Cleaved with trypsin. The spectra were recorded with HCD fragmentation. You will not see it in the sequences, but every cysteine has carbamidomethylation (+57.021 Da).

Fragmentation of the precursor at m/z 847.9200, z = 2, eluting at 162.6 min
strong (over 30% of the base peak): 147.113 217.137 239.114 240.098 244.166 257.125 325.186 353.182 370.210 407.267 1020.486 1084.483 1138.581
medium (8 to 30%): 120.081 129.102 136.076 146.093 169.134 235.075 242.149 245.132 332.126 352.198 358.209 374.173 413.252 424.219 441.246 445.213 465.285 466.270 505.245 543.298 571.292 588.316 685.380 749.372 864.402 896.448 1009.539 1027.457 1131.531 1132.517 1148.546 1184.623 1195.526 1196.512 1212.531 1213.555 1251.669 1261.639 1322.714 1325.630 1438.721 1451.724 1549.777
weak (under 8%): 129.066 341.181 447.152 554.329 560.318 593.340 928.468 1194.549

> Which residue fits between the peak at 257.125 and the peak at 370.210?
Between the peaks lies a gap of 113.085, matching leucine or isoleucine (L/I), for which the residue mass is 113.084.

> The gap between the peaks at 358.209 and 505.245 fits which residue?
For a gap of 147.036, the match is methionine (M) with oxidation, with residue mass 147.035.

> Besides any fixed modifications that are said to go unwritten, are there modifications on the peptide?
Yes, it is modified: oxidation on M11.

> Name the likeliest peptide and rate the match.
QQLLQGYDMLM(+15.99)NPK (very high, 98%)

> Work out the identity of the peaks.
y1-H2O 129.10, imm. Y 136.08, y1 147.11, b2-H2O 239.11, b2-NH3 240.10, int(QL) 242.15, y2 244.17, b2 257.13, y3-NH3 341.18, b3-H2O 352.20, b3-NH3 353.18, y3 358.21, b3 370.21, y4-CH4SO 441.25, b4-H2O 465.29, b4-NH3 466.27, y4 505.25, y5-CH4SO 554.33, b5-H2O 593.34, y6 749.37, y7 864.40, y9-CH4SO 1020.49, y8 1027.46, y9 1084.48, y10-CH4SO 1148.55, y10-NH3 1195.53, y10 1212.53, y11 1325.63, y12 1438.72
Apparently also in the isolation window: IMEAIELYREETAK (2+), giving b2 245.13, b3 374.17, b4 445.21, y7 896.45, y8 1009.54, y9 1138.58, y10 1251.67